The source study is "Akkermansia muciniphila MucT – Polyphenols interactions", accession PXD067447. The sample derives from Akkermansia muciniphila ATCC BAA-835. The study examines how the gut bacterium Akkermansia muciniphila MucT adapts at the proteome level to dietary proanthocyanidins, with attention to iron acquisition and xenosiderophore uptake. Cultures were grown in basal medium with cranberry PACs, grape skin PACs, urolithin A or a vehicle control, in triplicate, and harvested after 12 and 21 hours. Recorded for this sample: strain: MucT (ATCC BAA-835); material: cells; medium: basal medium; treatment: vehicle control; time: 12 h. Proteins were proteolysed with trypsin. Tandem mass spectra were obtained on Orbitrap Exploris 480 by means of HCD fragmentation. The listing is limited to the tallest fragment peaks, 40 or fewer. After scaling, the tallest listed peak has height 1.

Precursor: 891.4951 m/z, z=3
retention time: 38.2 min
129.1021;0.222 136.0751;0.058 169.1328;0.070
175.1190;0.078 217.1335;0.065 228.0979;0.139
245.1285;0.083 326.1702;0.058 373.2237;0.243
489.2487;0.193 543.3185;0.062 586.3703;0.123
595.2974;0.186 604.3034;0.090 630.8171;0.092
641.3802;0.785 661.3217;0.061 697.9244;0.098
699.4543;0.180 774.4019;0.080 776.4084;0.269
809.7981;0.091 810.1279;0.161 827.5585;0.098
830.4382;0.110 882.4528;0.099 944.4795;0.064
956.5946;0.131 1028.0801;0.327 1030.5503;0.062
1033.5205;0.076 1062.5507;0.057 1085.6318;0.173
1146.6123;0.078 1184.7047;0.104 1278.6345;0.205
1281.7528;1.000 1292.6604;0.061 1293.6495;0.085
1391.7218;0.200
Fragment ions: y_1 (175.1190) | y_5 (586.3703) | y_6 (699.4543) | y_7 (827.5585) | y_8 (956.5946) | y_9 (1085.6318) | y_9^2+ (543.3185) | y_10 (1184.7047) | y_11 (1281.7528) | y_11^2+ (641.3802) | y_12^2+ (697.9244) | y_18^2+ (1028.0801) | y_21^3+ (809.7981) | b_11^2+ (604.3034) | b_12 (1278.6345) | b_13 (1391.7218) | b_3-H2O (228.0979) | b_11-H2O^2+ (595.2974) | b_12-H2O^2+ (630.8171) | PF-CO internal (217.1335) | PF internal (245.1285) | PVE internal (326.1702) | PFK internal (373.2237) | PLYESA internal (661.3217) | Imm-Y (136.0751) | y_21^3+ 13C (810.1279)
Sequences that fit:
#1 SSAPFKPLYESALPVEEKLNIIAR: 90%
Formula: C123H198N30O36
Theoretical neutral mass: 2671.4585 Da
Error: +1.9 ppm
Share of listed intensity explained: 76%
Bonds covered: 12 of 23
Source protein: Formate--tetrahydrofolate ligase (fhs, B2UN63)
Residues: 432-455
Measured neutral mass: 2671.463 Da